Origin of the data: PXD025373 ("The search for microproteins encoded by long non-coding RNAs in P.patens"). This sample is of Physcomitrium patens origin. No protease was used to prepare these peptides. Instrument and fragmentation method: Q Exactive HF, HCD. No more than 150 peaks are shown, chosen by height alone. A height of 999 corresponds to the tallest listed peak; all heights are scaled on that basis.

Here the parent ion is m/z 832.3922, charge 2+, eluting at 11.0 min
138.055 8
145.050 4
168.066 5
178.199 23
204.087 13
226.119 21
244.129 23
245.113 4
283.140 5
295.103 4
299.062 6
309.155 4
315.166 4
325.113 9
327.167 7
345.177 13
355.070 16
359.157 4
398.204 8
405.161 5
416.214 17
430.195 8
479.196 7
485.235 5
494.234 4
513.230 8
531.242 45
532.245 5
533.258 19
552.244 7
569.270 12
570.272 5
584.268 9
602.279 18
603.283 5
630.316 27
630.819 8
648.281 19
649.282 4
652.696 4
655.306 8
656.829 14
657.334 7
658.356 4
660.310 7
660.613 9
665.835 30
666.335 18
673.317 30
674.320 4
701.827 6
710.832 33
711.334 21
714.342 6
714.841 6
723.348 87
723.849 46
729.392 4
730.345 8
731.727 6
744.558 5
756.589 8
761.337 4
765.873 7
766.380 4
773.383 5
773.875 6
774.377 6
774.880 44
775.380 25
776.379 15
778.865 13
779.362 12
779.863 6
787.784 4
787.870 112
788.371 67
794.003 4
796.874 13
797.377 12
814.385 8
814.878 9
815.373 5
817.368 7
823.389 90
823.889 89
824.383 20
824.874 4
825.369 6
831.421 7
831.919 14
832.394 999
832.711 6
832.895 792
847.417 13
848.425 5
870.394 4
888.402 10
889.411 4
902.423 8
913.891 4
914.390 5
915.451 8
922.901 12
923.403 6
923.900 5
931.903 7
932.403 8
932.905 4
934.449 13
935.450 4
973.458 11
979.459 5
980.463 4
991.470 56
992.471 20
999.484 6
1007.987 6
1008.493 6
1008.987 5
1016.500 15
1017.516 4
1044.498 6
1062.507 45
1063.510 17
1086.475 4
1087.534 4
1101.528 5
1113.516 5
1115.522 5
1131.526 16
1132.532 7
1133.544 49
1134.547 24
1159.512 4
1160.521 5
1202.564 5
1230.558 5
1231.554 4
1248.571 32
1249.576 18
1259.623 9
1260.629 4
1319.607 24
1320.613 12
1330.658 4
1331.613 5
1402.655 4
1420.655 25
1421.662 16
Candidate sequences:
- DKTADAAGSAKDKADEA [confident]
Elemental formula: C66H110N20O30; Precursor mass error: +0.1 ppm; Backbone bonds with an ion: 16 of 16; Protein: Uncharacterized protein (LOC112289950, A9SU25); Protein positions: 71-87; Observed mass: 1662.770 Da; Residues the ladder does not order: none
Labelled peaks:
b2-H2O	226.119
b2	244.129
int(AKD)	315.166
b3-H2O	327.167
b3	345.177
int(TADA)	359.157
b4-H2O	398.204
y4	405.161
b4	416.214
int(DKAD)	430.195
b5-H2O	513.230
b5	531.242
b5 M+1	532.245
y5	533.258
b6-H2O	584.268
b6	602.279
b6 M+1	603.283
b13^2+	630.316
b13^2+ M+1	630.819
y6	648.281
y6 M+1	649.282
b7-H2O	655.306
b14-H2O^2+	656.829
b14-H2O^2+ M+1	657.334
y14^2+	660.310
b14^2+	665.835
b14^2+ M+1	666.335
b7	673.317
b7 M+1	674.320
y15-H2O^2+	701.827
y15^2+	710.832
y15^2+ M+1	711.334
b15-H2O^2+	714.342
b15-H2O^2+ M+1	714.841
b15^2+	723.348
b15^2+ M+1	723.849
y16-H2O^2+	765.873
y16-H2O^2+ M+1	766.380
y16^2+	774.880
y16^2+ M+1	775.380
b16-H2O^2+	778.865
b16-H2O^2+ M+1	779.362
b16-H2O^2+ M+2	779.863
b16^2+	787.870
b16^2+ M+1	788.371
b9	817.368
prec-H2O^2+	823.389
prec-H2O^2+ M+1	823.889
prec-H2O^2+ M+2	824.383
prec^2+	832.394
prec^2+ M+1	832.895
y8	847.417
y8 M+1	848.425
b10-H2O	870.394
b10	888.402
b10 M+1	889.411
y9	934.449
y9 M+1	935.450
y10-H2O	973.458
y10	991.470
y10 M+1	992.471
b11-NH3	999.484
b11	1016.500
y11-H2O	1044.498
y11	1062.507
y11 M+1	1063.510
b12-H2O	1113.516
b12	1131.526
b12 M+1	1132.532
y12	1133.544
y12 M+1	1134.547
y13-H2O	1230.558
y13-H2O M+1	1231.554
y13	1248.571
y13 M+1	1249.576
b13	1259.623
b13 M+1	1260.629
y14	1319.607
y14 M+1	1320.613
b14	1330.658
y15-H2O	1402.655
y15	1420.655
y15 M+1	1421.662